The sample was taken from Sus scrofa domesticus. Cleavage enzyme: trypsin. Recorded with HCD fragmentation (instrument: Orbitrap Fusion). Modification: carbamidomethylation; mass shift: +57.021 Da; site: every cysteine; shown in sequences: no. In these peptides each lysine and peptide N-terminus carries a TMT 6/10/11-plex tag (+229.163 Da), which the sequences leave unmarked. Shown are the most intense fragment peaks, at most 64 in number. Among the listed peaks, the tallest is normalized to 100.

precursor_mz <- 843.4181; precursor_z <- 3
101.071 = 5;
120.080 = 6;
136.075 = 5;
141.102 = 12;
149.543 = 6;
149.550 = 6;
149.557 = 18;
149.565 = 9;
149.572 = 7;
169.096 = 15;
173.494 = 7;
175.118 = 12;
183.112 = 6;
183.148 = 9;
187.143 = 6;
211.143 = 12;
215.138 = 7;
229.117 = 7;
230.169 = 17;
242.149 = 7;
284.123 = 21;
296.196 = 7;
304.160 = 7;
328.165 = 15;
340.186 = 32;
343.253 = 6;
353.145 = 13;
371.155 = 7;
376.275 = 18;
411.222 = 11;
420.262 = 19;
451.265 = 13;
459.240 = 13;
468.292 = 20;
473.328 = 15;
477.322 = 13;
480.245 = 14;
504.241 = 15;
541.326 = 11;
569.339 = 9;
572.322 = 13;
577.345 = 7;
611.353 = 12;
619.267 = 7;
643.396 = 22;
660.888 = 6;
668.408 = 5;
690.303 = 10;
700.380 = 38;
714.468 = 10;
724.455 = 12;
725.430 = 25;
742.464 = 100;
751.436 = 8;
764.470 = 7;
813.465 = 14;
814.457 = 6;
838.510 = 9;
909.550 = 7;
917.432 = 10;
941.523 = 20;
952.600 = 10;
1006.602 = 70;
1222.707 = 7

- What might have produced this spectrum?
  {"NDLQLQVQAEQDNLADAEER": 0.99}

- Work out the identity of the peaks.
  Q immonium (101.07), y1 (175.12), whole tag (230.17), y2 (304.16), b2 (459.24), y4 (504.24), b3 (572.32), y5 (619.27), y6 (690.30), b4 (700.38), b5 (813.47), y8 (917.43), b6 (941.52)
Probable co-eluting peptide: IVGGSVPLEASVLVTIEPADSVPALGVTPPVR/4 at m/z 842.99, with y4 (468.29), y5 (569.34), b5 (643.40), y6 (668.41), y7 (725.43), b6 (742.46), y8 (838.51), y9 (909.55), b8 (952.60), y10 (1006.60)